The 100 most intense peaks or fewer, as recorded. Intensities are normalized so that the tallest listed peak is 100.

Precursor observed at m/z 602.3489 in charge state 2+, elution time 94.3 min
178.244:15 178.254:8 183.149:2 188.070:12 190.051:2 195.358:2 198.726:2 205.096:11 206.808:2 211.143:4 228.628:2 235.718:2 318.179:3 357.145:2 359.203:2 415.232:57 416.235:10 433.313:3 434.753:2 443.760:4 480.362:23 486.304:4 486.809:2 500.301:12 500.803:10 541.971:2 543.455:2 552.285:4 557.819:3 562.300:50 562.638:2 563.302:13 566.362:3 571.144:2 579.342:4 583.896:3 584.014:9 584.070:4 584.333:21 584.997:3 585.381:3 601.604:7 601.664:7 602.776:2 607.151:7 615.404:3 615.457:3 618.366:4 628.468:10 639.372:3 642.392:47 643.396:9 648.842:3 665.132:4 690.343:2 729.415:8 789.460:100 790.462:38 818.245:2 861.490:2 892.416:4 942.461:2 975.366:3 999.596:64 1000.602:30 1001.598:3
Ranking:
  TTRLGIFPLW - 99%
Modified residues: none
Chemical formula: C59H90N14O13
Precursor error: +1.7 ppm
Matched intensity: 68%
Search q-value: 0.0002
From protein: Ceramide synthase 6 (CERS6, Q6ZMG9)
Protein positions: 273-282
Observed mass: 1202.683 Da
Residues the ladder does not order: T1-R3, L4-I6
Assigned peaks: y1 at 205.096, y2 at 318.179, y3 at 415.232, y4 at 562.300, b3 at 359.203, b6 at 642.392, b7 at 789.460, b8(2+) at 443.760, b9 at 999.596, b9(2+) at 500.301, b8-H2O(2+) at 434.753, int(PL-CO) at 183.149, int(PL) at 211.143, y3 isotope at 416.235, b9(2+) isotope at 500.803, y4 isotope at 563.302, b6 isotope at 643.396, b7 isotope at 790.462, b9 isotope at 1000.602, b9 2nd isotope at 1001.598

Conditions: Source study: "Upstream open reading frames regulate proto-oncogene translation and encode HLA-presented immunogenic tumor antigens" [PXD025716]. The biological source of the sample is Homo sapiens. Conditions of this sample: material: CD34-enriched hematopoietic progenitor cells from mobilized blood; clinical group: benign (no hematological malignancy); extract: HLA class I peptides (W6/32 immunoaffinity); method: nano-LC-MS/MS, Orbitrap Fusion Lumos, CID, positive. Take into account that no protease digestion was applied to these peptides. Fragmentation type: CID.